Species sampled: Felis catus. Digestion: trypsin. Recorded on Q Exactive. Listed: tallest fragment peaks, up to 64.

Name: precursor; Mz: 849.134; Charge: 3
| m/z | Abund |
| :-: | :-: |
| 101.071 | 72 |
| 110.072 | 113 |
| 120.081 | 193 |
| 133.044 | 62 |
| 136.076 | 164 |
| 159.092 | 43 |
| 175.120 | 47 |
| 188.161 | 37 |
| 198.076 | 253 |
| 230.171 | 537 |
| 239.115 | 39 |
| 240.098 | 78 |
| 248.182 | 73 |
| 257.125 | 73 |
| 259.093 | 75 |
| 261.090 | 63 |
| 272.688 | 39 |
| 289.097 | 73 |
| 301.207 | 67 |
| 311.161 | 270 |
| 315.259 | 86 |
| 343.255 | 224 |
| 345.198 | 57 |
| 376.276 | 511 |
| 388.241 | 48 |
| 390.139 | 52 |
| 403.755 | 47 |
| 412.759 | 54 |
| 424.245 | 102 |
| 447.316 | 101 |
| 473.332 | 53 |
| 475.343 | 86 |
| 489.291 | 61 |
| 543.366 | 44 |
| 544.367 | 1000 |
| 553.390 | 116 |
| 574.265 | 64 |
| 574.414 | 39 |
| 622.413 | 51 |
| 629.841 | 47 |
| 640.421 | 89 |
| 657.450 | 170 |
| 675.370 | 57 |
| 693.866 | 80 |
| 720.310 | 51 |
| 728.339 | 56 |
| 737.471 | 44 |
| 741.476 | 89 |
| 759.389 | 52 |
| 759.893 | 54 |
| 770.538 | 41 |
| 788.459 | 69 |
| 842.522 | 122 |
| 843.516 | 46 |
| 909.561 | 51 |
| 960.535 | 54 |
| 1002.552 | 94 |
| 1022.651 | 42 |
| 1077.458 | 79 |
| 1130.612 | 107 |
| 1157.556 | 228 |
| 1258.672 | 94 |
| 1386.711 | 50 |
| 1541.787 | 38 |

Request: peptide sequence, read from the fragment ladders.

Precursor neutral mass is 2544.380 Da (m/z 849.134, charge state 3+).

y ladder, read from the C-terminal end, beginning with water plus a proton (19.018):
y1 376.276: +357.258 = K(+229.16)
y2 447.316: +71.040 = A
y3 544.367: +97.051 = P
y4 657.450: +113.083 = L/I
y5 770.538: +113.088 = L/I
Gap from the last y ion to MH+: 1774.85 = a gap of unknown composition

b series, read from the N-terminus, starting from a proton (1.007):
b1 343.255: +342.248 = L/I with the terminal +229.16
b3 553.390: +210.135 = a mass that would fit L/I + P
b4 640.421: +87.031 = S
b5 741.476: +101.055 = T
b6 842.522: +101.046 = T
b7 1002.552: +160.030 = C(+57.02)
b8 1130.612: +128.060 = Q
b9 1258.672: +128.060 = Q
b10 1386.711: +128.039 = Q

From b 1386.711, y 770.538 and the neutral mass: 389.15 = a gap of unknown composition

These singly charged ions give only part of the sequence: [TMT6plex]-L[gap 210.135]STTC[Carbamidomethyl]QQQ[gap 389.15]LLPAK[TMT6plex]. L = Leu or Ile.

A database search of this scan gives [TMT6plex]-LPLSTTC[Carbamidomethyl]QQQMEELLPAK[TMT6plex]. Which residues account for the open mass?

210.135: PL, 210.137 by calculation
389.15: MEE, 389.126 by calculation
The peptide's calculated mass is 2544.370 Da.

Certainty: very high, 99%
Annotation: y1 (376.28) | y2 (447.32) | y3 (544.37) | y3++ (272.69) | y4 (657.45) | y5 (770.54) | b1 (343.26) | b3 (553.39) | b4 (640.42) | b5 (741.48) | b6 (842.52) | b7 (1002.55) | b8 (1130.61) | b9 (1258.67) | b10 (1386.71) | b4-H2O (622.41) | a1 (315.26) | internal-QQ (257.13) | internal-EE (259.09) | internal-ME (261.09) | internal-C[Carbamidomethyl]Q (289.10) | Q immonium (101.07) | C(cam) immonium (133.04) | cleaved tag (230.17)